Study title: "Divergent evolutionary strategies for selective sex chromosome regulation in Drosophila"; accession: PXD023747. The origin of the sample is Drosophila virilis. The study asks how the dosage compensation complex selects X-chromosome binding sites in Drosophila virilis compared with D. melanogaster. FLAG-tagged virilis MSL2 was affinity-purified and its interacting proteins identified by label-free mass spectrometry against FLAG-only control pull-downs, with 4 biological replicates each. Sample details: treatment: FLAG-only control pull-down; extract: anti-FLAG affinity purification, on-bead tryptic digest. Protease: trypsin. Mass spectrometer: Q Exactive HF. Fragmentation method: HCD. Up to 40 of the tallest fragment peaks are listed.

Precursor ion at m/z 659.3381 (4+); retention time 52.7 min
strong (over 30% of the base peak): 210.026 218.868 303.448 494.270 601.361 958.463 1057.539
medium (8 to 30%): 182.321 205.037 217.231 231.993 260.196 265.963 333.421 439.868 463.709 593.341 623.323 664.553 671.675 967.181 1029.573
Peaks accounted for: [(494.27, "y4"), (1057.54, "y19^2"), (463.71, "b8^2"), (593.34, "y5"), (623.32, "y11^2")]
Proposed peptide: ERHPGSFDIVHIKDSQGHVFATR isolated at M+1
Estimated probability: 0.60
Next best: none of these - 0.40
Precursor neutral mass: 2633.323 Da (M+1 peak)